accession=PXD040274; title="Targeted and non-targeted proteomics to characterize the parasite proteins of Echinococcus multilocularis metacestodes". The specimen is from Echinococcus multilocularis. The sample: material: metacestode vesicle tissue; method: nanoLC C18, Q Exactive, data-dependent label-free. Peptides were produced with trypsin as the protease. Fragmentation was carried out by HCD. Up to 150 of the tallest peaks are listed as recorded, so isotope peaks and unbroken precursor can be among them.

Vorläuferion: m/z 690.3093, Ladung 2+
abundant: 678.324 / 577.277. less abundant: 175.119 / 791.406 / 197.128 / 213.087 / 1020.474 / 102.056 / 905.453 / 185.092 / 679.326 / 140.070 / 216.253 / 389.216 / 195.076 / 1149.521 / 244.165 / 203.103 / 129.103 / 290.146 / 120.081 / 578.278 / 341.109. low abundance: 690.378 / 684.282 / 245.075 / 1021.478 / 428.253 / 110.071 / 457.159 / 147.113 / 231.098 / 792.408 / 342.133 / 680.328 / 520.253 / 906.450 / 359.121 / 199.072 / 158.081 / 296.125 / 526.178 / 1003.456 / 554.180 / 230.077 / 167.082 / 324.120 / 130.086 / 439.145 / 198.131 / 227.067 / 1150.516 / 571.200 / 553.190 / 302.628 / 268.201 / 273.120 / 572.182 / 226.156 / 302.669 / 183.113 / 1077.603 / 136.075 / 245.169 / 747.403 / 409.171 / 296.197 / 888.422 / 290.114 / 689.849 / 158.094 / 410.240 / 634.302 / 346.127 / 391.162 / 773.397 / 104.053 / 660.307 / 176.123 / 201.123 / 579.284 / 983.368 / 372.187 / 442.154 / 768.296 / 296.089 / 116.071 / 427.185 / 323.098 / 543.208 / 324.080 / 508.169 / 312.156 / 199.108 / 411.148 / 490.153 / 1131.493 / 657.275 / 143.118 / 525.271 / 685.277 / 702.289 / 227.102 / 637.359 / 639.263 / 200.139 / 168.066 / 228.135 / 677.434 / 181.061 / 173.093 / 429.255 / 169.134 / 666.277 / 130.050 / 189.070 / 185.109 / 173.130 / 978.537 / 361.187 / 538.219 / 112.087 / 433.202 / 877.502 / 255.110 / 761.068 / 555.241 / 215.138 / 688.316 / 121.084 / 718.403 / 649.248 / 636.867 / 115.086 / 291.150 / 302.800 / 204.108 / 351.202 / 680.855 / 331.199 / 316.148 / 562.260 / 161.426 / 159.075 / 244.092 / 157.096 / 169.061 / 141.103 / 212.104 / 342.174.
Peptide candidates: {"ETEDNLTGMVDR": 0.99}
Molecular formula: C54H90N16O24S
Precursor error: +0.4 ppm
Bonds covered: 10 of 11
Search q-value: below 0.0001
Protein match: Nonmuscle myosin II heavy chain (EmuJ_000250300, A0A087W258)
Position in protein: 463-474
Protein's organism: Echinococcus multilocularis
Neutral mass: 1378.604 Da
Stretches of unproven order: E1-T2
Annotated peaks: 102.056 is a1, 104.053 is immonium M, 112.087 is immonium R-NH3, 158.094 is y1-NH3, 159.075 is TG internal, 175.119 is y1, 176.123 is y1 M+1, 189.070 is GM internal, 197.128 is LT-H2O internal, 198.131 is LT-H2O internal M+1, 200.139 is NL-CO internal, 203.103 is a2, 204.108 is a2 M+1, 213.087 is b2-H2O, 215.138 is LT internal, 227.067 is ED-H2O internal, 228.135 is NL internal, 230.077 is DN internal, 231.098 is b2, 245.075 is ED internal, 273.120 is y2-NH3, 290.146 is y2, 291.150 is y2 M+1, 341.109 is EDN-H2O internal, 342.133 is b3-H2O, 346.127 is TED internal, 359.121 is EDN internal, 372.187 is y3-NH3, 389.216 is y3, 457.159 is b4-H2O, 520.253 is y4, 571.200 is b5-H2O, 572.182 is b5-NH3, 577.277 is y5, 578.278 is y5 M+1, 579.284 is y5 M+2, 660.307 is y6-H2O, 678.324 is y6, 679.326 is y6 M+1, 680.328 is y6 M+2, 684.282 is b6-H2O, 702.289 is b6, 773.397 is y7-H2O, 791.406 is y7, 792.408 is y7 M+1, 888.422 is y8-NH3, 905.453 is y8, 906.450 is y8 M+1, 1003.456 is y9-NH3, 1020.474 is y9, 1021.478 is y9 M+1, 1149.521 is y10, 1150.516 is y10 M+1